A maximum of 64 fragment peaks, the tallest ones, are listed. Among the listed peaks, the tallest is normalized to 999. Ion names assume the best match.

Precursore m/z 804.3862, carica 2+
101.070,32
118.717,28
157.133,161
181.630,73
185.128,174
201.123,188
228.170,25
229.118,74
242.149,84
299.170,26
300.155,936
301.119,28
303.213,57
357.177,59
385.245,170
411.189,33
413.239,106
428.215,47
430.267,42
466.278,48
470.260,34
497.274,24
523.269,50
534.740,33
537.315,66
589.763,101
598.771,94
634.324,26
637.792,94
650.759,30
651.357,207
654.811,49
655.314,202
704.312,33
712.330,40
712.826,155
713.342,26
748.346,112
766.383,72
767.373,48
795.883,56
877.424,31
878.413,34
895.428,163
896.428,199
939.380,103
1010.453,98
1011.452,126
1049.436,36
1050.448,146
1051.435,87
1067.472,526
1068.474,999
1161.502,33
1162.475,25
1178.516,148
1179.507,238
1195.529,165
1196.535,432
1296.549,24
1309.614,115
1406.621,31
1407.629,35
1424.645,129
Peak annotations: 101.070 is imm(Q), 157.133 is a2, 185.128 is b2, 201.123 is int DL-CO, 229.118 is int DL, 242.149 is int LQ, 299.170 is int LQG, 300.155 is b3, 303.213 is y2, 357.177 is int DLQ, 385.245 is a4, 413.239 is b4, 428.215 is int ADLQ, 466.278 is y3, 537.315 is y4, 589.763 is y10-NH3^2, 634.324 is y5-NH3, 651.357 is y5, 654.811 is y11^2, 712.330 is y12^2, 713.342 is b7, 766.383 is y6, 877.424 is y7-H2O, 895.428 is y7, 1010.453 is y8, 1050.448 is y9-NH3, 1067.472 is y9, 1178.516 is y10-NH3, 1195.529 is y10, 1406.621 is y12-NH3, 1407.629 is y12-NH3 M+1
Putative peptide: LADLQGDEDNAYRK
ID confidence: 99%
Calculated mass: 1606.7587 Da
Error: -0.5 ppm
Explained intensity: 52%
Bond coverage: 11 of 13
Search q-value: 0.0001
Protein match: Small ribosomal subunit protein eS1z (RPS3AA, Q9CAV0)
Location: 70-83
Order not shown by the fragments: L1-A2, R13-K14

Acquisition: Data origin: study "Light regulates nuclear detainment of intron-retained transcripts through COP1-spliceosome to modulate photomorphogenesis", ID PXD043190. The specimen is from Arabidopsis thaliana. Experimental condition: genotype: DCS1 overexpression (YFP tag); treatment: immunoprecipitation bait DCS1 (YFP tag). Peptides were produced with trypsin as the protease. Acquisition: HCD on Orbitrap Fusion.